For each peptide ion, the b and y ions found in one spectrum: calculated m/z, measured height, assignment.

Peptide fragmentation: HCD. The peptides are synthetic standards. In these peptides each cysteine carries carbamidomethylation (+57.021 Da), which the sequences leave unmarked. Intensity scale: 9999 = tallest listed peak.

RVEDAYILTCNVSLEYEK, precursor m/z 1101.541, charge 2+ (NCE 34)
147.113=3620 <y1+>
276.155=3513 <y2+>
439.219=4770 <y3+>
500.246=9999 <b4+>
568.261=3364 <y4+>
571.263=4938 <y9++>
571.283=4938 <b5+>
681.345=2057 <y5+>
717.856=1605 <b12++>
734.347=2995 <b6+>
768.377=2384 <y6+>
847.431=3501 <b7+>
960.515=3972 <b8+>
1061.563=2016 <b9+>
1221.593=1822 <b10+>
1335.636=2751 <b11+>
1521.737=1988 <b13+>
1763.863=1648 <b15+>

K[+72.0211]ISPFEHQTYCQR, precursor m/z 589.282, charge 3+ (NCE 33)
175.119=7631 <y1+>
201.123=2102 <b3++>
303.178=2539 <y2+>
314.207=9999 <b2+>
401.239=6025 <b3+>
645.361=1152 <b5+>

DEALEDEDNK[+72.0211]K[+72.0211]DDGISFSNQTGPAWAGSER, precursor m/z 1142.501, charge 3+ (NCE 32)
175.119=2285 <y1+>
245.077=2171 <b2+>
304.162=1094 <y2+>
316.114=5844 <b3+>
391.194=714 <y3+>
429.198=1904 <b4+>
437.214=1003 <y8++>
448.215=5644 <y4+>
465.725=984 <y9++>
519.252=7260 <y5+>
558.241=1378 <b5+>
637.300=1365 <y12++>
673.268=887 <b6+>
705.331=4912 <y6+>
754.350=731 <y14++>
776.369=862 <y7+>
802.310=289 <b7+>
854.408=65 <y16++>
873.421=3645 <y8+>
917.337=909 <b8+>
930.443=9999 <y9+>
940.432=370 <y18++>
1031.380=671 <b9+>
1031.490=4389 <y10+>
1076.956=115 <b18++>
1098.004=292 <y20++>
1133.977=2001 <b19++>
1159.549=1133 <y11+>
1231.496=1110 <b10+>
1248.530=232 <b21++>
1273.592=903 <y12+>
1325.567=99 <b23++>
1360.624=1078 <y13+>
1431.612=642 <b11+>
1507.692=475 <y14+>
1594.724=1103 <y15+>
1718.688=477 <b14+>

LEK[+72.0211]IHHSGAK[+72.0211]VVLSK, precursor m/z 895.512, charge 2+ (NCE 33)
147.113=1623 <y1+>
234.145=4575 <y2+>
243.134=913 <b2+>
347.229=3576 <y3+>
443.250=5615 <b3+>
446.297=1850 <y4+>
523.275=737 <b9++>
556.334=723 <b4+>
623.333=9999 <b10++>
672.867=6445 <b11++>
693.393=2179 <b5+>
722.401=1686 <b12++>
774.449=1484 <y13++>
830.452=1677 <b6+>
960.572=2292 <y9+>
1045.542=1285 <b9+>
1097.631=3000 <y10+>
1234.690=2190 <y11+>
1245.659=2147 <b10+>
1344.727=1976 <b11+>
1347.774=777 <y12+>
1443.795=2157 <b12+>
1556.880=743 <b13+>

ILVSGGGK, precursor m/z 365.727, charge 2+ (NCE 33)
147.113=2272 <y1+>
204.134=117 <y2+>
227.175=524 <b2+>
504.278=9999 <y6+>
617.362=3969 <y7+>

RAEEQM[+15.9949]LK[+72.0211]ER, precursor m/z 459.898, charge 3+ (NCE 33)
175.119=3159 <y1+>
228.146=1532 <b2+>
243.619=124 <b4++>
252.642=300 <y3++>
304.162=4399 <y2+>
307.648=447 <b5++>
309.184=239 <y4++>
357.188=3213 <b3+>
381.166=657 <b6++>
382.702=147 <y5++>
486.231=5073 <b4+>
504.278=9999 <y3+>
614.289=5888 <b5+>
617.362=7514 <y4+>
761.325=1191 <b6+>
764.397=1218 <y5+>
874.409=316 <b7+>
892.456=297 <y6+>

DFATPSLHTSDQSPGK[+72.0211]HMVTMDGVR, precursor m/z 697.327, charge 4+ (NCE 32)
175.119=4997 <y1+>
263.103=9999 <b2+>
331.209=3191 <y3+>
334.140=3818 <b3+>
349.169=1081 <y9+++>
435.187=2106 <b4+>
523.250=668 <y9++>
577.271=3327 <y15+++>
577.276=3327 <y5+>
606.282=809 <y16+++>
623.308=669 <y10++>
650.794=69 <b12++>
651.818=553 <y11++>
678.324=2744 <y6+>
694.310=48 <b13++>
700.345=1590 <y12++>
723.346=812 <y19+++>
743.861=774 <y13++>
752.356=435 <y20+++>
771.347=702 <b15++>
777.392=1526 <y7+>
784.707=6982 <y21+++>
807.890=534 <y14++>
818.390=120 <y22+++>
842.069=516 <y23+++>
865.403=669 <y15++>
908.433=2390 <y8+>
908.919=348 <y16++>
959.443=3357 <y17++>
1005.455=840 <b18++>
1027.973=1950 <y18++>
1045.492=2033 <y9+>
1176.557=861 <y21++>
1228.547=388 <b22++>
1245.608=413 <y10+>
1262.600=1098 <y23++>
1399.682=352 <y12+>
1486.714=447 <y13+>